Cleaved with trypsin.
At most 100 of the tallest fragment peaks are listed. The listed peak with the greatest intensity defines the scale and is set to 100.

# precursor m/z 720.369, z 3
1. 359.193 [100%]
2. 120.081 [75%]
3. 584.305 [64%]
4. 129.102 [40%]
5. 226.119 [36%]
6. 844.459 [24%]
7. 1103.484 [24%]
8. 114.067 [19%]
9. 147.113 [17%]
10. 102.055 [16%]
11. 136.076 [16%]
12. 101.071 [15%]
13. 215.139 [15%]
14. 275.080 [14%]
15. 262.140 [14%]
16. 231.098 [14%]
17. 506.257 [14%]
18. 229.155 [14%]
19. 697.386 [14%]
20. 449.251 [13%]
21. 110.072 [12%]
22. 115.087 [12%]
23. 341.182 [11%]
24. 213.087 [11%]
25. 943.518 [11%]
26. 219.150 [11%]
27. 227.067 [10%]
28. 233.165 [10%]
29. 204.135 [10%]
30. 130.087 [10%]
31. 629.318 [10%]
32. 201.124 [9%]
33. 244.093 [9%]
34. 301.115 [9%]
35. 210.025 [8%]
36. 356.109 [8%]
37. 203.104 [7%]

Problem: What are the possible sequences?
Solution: SKDQGLTEEDIVFLPQPDK - 99%

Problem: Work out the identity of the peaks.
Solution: 147.113 (y(1)); 262.140 (y(2)); 359.193 (y(3)); 584.305 (y(5)); 697.386 (y(6)); 844.459 (y(7)); 943.518 (y(8)); 629.318 (b(6)); 1103.484 (b(10)); 129.102 (y(1)-H2O); 130.087 (y(1)-NH3); 341.182 (y(3)-H2O); 203.104 (int TE-CO); 213.087 (int PD); 215.139 (int LT); 226.119 (int PQ); 231.098 (int TE); 244.093 (int DQ); 301.115 (int DQG); 101.071 (immonium Q); 102.055 (immonium E); 120.081 (immonium F)